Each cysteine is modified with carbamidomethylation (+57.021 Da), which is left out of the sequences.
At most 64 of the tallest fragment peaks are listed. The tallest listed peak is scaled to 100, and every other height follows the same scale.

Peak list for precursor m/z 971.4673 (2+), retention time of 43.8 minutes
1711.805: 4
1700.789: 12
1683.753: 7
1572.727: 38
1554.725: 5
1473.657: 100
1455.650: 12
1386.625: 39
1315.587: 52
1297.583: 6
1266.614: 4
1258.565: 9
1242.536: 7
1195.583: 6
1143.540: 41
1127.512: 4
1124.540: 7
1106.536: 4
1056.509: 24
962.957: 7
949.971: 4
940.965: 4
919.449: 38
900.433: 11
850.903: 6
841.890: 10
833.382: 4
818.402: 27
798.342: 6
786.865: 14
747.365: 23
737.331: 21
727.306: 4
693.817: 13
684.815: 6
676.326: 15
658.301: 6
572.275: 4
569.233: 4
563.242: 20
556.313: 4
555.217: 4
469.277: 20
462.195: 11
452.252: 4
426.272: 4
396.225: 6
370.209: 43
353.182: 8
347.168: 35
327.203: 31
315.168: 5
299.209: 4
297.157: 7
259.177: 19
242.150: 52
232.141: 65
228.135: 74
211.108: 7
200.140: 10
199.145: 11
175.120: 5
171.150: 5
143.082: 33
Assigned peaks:
* 1473.657 = y15
* 228.135 = int(VQ)
* 232.141 = y2
* 242.150 = b2
* 1315.587 = y13
* 370.209 = b3
* 1143.540 = y11
* 1386.625 = y14
* 1572.727 = y16
* 919.449 = y9
* 347.168 = y3
* 143.082 = b1
* 327.203 = int(VQV)
* 818.402 = y8
* 1056.509 = y10
* 747.365 = y7
* 737.331 = y15^2
* 469.277 = b4
* 563.242 = y5
* 676.326 = y6
* 786.865 = y16^2
* 693.817 = y14^2
* 1455.650 = y15-H2O
* 1700.789 = y17
* 462.195 = y4
* 900.433 = y18^2
* 841.890 = y17-H2O^2
* 200.140 = int(VQ-CO)
* 1258.565 = y12
* 353.182 = b3-NH3
* 962.957 = p-NH3^2
* 297.157 = int(QVS-H2O)
* 1683.753 = y17-NH3
* 1124.540 = b11
* 684.815 = y14-H2O^2
* 1297.583 = y13-H2O
* 658.301 = y13^2
* 1195.583 = b12
* 850.903 = y17^2
* 175.120 = y1
* 315.168 = int(QVS)
* 1554.725 = y16-H2O
* 452.252 = b4-NH3
* 572.275 = y11^2
* 1266.614 = b13
* 556.313 = b5
Putative IDs:
#1 [+43.0058]-VVQVSAGDSHTAALTDDGR: confident, 99%
Formula: C78H128N26O32 | Mass error: +0.6 ppm | Explained intensity: 90% | Cleavages seen: 18 of 18 | Organism: Homo sapiens | Measured neutral mass: 1940.920 Da

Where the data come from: Taxonomy: Homo sapiens. Recorded for this sample: clinical group: histologically normal; time: adult; material: CD4+ T cells; extract: basic reversed-phase peptide fractionation; method: basic reversed-phase fractionation, LTQ Orbitrap Elite; fraction: 17. Proteolysis: trypsin. Method used for fragmentation: HCD.